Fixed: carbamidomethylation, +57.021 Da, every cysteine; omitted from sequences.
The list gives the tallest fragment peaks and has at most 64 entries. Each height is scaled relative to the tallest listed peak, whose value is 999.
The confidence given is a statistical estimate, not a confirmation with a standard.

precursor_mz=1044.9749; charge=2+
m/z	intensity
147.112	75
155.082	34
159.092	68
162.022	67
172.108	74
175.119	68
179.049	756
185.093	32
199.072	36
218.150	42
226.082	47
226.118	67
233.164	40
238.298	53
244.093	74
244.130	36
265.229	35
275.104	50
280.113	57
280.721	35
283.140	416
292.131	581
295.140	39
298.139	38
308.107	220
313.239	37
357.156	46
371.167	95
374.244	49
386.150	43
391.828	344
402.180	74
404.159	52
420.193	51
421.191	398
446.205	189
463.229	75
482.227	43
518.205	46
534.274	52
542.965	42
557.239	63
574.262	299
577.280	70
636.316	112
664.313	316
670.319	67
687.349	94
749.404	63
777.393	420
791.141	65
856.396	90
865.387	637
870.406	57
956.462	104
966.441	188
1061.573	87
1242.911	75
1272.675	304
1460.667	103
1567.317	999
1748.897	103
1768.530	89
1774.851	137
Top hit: DKCFLIWCTPGQYQLC (confident)
Mods: only the fixed ones | Calculated monoisotopic mass: 2087.9267 Da | Neutral mass: 2087.935 Da
Fragment assignments: 179.049 [y1] | 292.131 [y2] | 420.193 [y3] | 865.387 [y7] | 966.441 [y8] | 244.130 [b2] | 404.159 [b3] | 664.313 [b5] | 777.393 [b6] | 402.180 [y3-H2O] | 226.118 [b2-H2O] | 386.150 [b3-H2O] | 636.316 [a5] | 749.404 [a6] | 283.140 [internal PGQ] | 374.244 [internal FLI] | 421.191 [internal CFL] | 446.205 [internal PGQY] | 534.274 [internal CFLI] | 574.262 [internal PGQYQ] | 687.349 [internal PGQYQL] | 159.092 [Imm-W]

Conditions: The sample analysed here came from Schistosoma mansoni. Adult worms perfused from mice at 45 days, fixed in RNAlater, microdissected; sonicated, RapiGest denaturation, reduction/alkylation, trypsin digestion; nano-LC-MS/MS DDA on Q Exactive HF, Orbitrap Fusion (CID/HCD) or Q Exactive (geLC). Conditions of this sample: material: esophageal fragment; time: adult, 45 days after mouse infection. The proteins were cleaved with trypsin.